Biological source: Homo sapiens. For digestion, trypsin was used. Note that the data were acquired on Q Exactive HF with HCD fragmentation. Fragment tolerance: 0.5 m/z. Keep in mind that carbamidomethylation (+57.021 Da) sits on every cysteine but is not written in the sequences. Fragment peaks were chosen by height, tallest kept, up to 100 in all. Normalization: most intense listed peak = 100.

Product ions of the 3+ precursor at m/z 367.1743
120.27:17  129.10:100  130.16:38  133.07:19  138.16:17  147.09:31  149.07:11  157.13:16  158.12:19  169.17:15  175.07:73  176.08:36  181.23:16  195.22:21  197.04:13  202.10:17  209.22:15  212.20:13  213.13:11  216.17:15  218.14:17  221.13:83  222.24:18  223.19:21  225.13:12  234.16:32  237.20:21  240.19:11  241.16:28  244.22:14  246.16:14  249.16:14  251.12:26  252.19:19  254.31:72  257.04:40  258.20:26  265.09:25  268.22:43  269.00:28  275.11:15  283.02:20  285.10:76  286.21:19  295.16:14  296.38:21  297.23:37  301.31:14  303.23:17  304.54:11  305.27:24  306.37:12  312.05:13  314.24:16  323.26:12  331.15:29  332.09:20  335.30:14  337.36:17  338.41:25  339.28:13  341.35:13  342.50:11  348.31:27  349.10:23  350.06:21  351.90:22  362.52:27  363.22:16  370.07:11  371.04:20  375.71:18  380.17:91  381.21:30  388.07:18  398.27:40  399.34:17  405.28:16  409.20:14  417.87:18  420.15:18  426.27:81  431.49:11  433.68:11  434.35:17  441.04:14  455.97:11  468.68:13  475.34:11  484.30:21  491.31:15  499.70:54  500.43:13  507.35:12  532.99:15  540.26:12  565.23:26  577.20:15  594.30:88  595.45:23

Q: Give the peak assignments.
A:
y1: 147.09
y2: 234.16
y5: 565.23
y6²⁺: 351.90
b2: 285.10
b3: 398.27
b4²⁺: 268.22
b7²⁺: 433.68
y1-H2O: 129.10
b3-H2O: 380.17
a2: 257.04
b3-H2O isotope: 381.21

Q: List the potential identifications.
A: HFLHGCNSK
ID confidence: very high

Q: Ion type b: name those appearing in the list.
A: b2, b3, b4 and b7.